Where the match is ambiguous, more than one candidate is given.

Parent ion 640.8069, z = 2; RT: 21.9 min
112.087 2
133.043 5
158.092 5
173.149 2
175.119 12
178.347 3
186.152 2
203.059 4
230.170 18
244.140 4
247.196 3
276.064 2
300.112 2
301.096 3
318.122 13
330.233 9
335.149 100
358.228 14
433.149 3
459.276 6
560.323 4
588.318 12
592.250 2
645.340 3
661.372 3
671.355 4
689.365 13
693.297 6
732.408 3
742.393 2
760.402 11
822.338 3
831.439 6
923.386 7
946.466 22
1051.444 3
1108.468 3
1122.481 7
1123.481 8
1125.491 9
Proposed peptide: [TMT6plex]-QTETAADC[Carbamidomethyl]R
Chance of being right: 99%
Modifications: a TMT 6/10/11-plex tag on the N-terminus and carbamidomethylation on C8 | Elemental formula: C47[13C]4H86N15[15N]O20S | Error: -2.9 ppm | Intensity explained: 84% | Species: Homo sapiens | Precursor neutral mass: 1279.599 Da
Fragment annotation: immonium R-NH3 112.087, immonium C(cam) 133.043, y(1)-NH3 158.092, y(1) 175.119, tag ion 230.170, int(DC[Carbamidomethyl]) 276.064, y(2)-NH3 318.122, a(1) 330.233, y(2) 335.149, b(1) 358.228, y(3)-NH3 433.149, b(2) 459.276, a(3) 560.323, b(3) 588.318, y(5) 592.250, a(4) 661.372, b(4)-H2O 671.355, b(4) 689.365, y(6) 693.297, a(5) 732.408, b(5)-H2O 742.393, b(5) 760.402, y(7) 822.338, b(6) 831.439, y(8) 923.386, b(7) 946.466

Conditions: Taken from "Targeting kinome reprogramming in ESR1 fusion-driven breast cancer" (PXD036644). Organisms in this study: Homo sapiens and Mus musculus. The sample: material: patient-derived xenograft tumor; clinical group: ER-positive breast cancer; fraction: 04. The peptides come from proteins digested with trypsin. Instrument used: LTQ Orbitrap. Fragmentation used: HCD.